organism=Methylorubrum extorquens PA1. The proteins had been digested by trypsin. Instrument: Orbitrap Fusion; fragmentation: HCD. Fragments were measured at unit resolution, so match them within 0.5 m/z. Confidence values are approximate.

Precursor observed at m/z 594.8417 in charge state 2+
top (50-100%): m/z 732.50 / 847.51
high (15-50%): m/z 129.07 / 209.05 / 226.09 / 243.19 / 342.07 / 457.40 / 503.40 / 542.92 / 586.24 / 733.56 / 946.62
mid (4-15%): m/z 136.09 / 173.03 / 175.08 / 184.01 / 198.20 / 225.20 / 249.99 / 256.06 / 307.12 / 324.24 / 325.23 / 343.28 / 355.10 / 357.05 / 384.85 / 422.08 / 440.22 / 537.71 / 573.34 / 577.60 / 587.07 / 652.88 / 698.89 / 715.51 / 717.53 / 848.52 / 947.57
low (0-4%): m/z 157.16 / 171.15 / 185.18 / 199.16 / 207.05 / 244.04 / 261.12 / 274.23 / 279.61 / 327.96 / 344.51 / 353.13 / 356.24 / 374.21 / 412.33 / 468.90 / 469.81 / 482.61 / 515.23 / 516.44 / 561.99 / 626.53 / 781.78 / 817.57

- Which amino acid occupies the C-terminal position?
  R, arginine.

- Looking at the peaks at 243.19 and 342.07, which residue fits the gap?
  The gap comes to 98.88. The residue that fits is valine (V), residue mass 99.07.

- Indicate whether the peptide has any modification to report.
  No reportable modification.

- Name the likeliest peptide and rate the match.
  NKVDPTLVFR
Certainty: firm

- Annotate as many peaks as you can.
  157.16: y1-H2O; 175.08: y1; 225.20: b2-H2O; 226.09: b2-NH3; 243.19: b2; 324.24: b3-H2O; 342.07: b3; 440.22: b4-NH3; 457.40: b4; 537.71: y9^2; 586.24: precursor-H2O^2; 715.51: y6-NH3; 732.50: y6; 733.56: y6 M+1; 847.51: y7; 848.52: y7 M+1; 946.62: y8; 947.57: y8 M+1

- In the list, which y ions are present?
  y1, y6, y7, y8 and y9.

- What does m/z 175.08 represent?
  m/z 175.08, ion y1, the last residue (R), charge 1+.